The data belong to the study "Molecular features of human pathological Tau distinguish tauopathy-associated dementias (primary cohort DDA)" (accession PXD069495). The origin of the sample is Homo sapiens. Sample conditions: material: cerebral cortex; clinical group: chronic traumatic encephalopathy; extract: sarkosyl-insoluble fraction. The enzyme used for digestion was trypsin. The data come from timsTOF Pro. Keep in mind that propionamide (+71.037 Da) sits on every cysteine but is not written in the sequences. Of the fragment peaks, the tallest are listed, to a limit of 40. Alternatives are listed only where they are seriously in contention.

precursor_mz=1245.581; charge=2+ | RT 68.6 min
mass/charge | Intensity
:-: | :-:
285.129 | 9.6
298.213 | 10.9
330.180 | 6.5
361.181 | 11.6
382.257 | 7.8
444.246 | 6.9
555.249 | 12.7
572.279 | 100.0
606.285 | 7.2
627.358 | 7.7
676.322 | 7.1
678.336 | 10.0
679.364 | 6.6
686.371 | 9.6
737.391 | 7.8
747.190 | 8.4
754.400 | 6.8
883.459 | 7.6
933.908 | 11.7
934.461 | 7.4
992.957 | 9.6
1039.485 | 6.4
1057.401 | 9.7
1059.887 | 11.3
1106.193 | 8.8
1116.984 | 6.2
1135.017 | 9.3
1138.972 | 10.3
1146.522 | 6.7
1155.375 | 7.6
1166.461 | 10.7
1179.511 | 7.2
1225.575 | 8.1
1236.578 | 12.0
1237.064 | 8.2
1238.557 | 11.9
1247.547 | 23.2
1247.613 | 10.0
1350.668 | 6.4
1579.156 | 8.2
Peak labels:
y3 +DAR 361.181
y5 +PN 572.279
y9 1146.522
b3 +ILA 298.213
b7 754.400
b8 +E 883.459
y5-NH3 555.249
b7-NH3 737.391
b12-H2O 1225.575
parent-H2O++ 1236.578
parent-NH3++ 1237.064
Putative peptide: ILAVNDQETGSDTTCWLPNDAR, probability 80%
Measured neutral mass: 2489.147 Da